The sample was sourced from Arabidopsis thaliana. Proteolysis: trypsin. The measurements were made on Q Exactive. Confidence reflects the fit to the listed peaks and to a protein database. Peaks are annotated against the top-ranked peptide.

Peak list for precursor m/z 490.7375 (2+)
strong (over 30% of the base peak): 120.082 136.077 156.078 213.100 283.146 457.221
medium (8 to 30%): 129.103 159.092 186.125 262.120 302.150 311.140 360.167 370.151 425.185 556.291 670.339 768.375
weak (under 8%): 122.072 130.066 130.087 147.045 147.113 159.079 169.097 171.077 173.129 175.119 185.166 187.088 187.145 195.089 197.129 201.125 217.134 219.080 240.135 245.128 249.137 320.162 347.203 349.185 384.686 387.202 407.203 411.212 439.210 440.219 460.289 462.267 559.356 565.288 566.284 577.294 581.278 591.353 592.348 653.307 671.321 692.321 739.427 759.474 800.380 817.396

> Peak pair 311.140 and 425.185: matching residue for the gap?
They sit 114.045 apart, and that matches asparagine (N) (residue mass 114.043).

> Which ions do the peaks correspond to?
120.08 imm. F; 136.08 imm. Y; 156.08 y1+; 195.09 y2-H2O+; 197.13 int. VP; 213.10 y2+; 217.13 int. PF-CO; 245.13 int. PF; 262.12 int. FN; 283.15 a2+; 302.15 int. PFG; 311.14 b2+; 360.17 y3+; 425.19 b3+; 439.21 y4-H2O+; 457.22 y4+; 556.29 y5+; 653.31 y6-NH3+; 670.34 y6+; 768.38 b6+; 800.38 y7-NH3+; 817.40 y7+

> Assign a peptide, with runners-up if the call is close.
YFNVPFGH
Conf.: 99%

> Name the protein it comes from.
F17A17.37 protein (ATHA2-1, Q9SFB1), residues 246 to 253.

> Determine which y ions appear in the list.
y1, y2, y3, y4, y5, y6 and y7.

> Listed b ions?
b2, b3 and b6.

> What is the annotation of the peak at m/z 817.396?
The identity of the m/z 817.396 peak is y7+: the last 7 residues (FNVPFGH), charge 1+.